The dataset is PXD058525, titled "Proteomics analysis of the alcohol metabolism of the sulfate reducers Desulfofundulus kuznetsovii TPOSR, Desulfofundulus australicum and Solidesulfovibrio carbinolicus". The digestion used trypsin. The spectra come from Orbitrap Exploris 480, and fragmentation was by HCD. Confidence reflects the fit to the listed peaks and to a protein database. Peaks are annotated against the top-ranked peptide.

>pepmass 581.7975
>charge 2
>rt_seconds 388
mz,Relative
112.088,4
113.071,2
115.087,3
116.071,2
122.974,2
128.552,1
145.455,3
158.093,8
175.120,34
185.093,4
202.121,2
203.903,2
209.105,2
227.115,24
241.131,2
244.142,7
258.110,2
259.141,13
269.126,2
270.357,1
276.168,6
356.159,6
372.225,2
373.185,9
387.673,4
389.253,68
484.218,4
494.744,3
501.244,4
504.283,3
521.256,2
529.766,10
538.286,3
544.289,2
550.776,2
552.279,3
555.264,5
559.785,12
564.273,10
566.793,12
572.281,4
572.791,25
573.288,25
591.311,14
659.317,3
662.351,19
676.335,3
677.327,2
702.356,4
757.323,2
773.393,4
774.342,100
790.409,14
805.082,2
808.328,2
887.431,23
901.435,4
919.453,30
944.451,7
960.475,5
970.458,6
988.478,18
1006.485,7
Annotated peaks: {"y1": 175.120, "y2": 276.168, "y3": 389.253, "y4": 504.283, "y5": 591.311, "y6": 662.351, "y7": 790.409, "y8": 919.453, "y9++": 538.286, "b2": 244.142, "b3": 373.185, "b4": 501.244, "b5": 572.281, "b6": 659.317, "b7": 774.342, "b7++": 387.673, "b8": 887.431, "b9": 988.478, "b9++": 494.744, "y1-NH3": 158.093, "y2-NH3": 259.141, "y3-NH3": 372.225, "y7-NH3": 773.393, "y8-H2O": 901.435, "y9-NH3++": 529.766, "b2-NH3": 227.115, "b3-NH3": 356.159, "b4-NH3": 484.218, "b7-NH3": 757.323, "b9-H2O": 970.458, "a5": 544.289, "a9": 960.475, "precursor-H2O++": 572.791, "precursor-NH3++": 573.288, "internal-EQ": 258.110, "imm(R-NH3)": 112.088}
First choice: SREQASDLTR
Certainty: 0.99
Close rivals: nothing close
PTMs: none | Theoretical neutral mass: 1161.5738 Da | Mass error: +5.7 ppm | Matched intensity: 84% | Cleavages seen: 9 of 9 | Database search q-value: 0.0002 | Neutral mass: 1161.580 Da